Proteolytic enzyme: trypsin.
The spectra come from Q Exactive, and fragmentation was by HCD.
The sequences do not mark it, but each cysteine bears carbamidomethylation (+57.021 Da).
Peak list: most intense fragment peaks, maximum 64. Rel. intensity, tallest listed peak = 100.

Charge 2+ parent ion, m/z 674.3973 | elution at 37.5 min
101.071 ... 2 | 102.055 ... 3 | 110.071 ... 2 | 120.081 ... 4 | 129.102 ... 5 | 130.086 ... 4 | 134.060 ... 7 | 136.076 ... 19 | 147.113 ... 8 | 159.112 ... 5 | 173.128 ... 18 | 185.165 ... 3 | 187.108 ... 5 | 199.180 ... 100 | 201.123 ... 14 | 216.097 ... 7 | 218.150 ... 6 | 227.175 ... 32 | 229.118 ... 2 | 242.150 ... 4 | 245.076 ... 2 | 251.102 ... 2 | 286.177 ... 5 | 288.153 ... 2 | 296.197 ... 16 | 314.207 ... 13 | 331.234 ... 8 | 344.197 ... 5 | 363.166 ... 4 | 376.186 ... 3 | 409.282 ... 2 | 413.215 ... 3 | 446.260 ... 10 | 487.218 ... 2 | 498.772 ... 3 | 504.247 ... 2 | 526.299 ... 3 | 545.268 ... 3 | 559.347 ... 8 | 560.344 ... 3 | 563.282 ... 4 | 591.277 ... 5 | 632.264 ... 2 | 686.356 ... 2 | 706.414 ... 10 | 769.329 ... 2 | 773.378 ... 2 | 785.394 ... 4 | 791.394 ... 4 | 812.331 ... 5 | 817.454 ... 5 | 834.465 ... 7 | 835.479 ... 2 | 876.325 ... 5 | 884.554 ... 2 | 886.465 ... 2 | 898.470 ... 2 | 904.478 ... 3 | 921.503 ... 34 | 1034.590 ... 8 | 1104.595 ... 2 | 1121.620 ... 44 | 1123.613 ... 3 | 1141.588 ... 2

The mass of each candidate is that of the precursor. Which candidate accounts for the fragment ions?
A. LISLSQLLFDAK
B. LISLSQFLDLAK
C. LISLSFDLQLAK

B = LISLSQFLDLAK.

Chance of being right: 99%
Annotated peaks: 199.180 (a2), 1121.620 (y10), 921.503 (y8), 227.175 (b2), 296.197 (b3-H2O), 201.123 (y2-NH3), 314.207 (b3), 706.414 (y6), 446.260 (y4), 1034.590 (y9), 559.347 (y5), 147.113 (y1), 331.234 (y3), 216.097 (int(SQ)), 834.465 (y7), 218.150 (y2), 129.102 (y1-H2O), 120.081 (imm(F)), 130.086 (y1-NH3), 363.166 (int(SQF)), 376.186 (int(FLD)), 904.478 (y8-NH3), 101.071 (imm(Q)), 229.118 (int(LD)), 288.153 (int(SLS)), 504.247 (int(QFLD)), 1104.595 (y10-NH3), 409.282 (b4-H2O)
Probable second peptide in the scan: RM[Oxidation]PCAEDYLSVVLNQLCVLHEK (4+), giving 413.215 (y3), 526.299 (y4), 632.264 (b5), 785.394 (y6)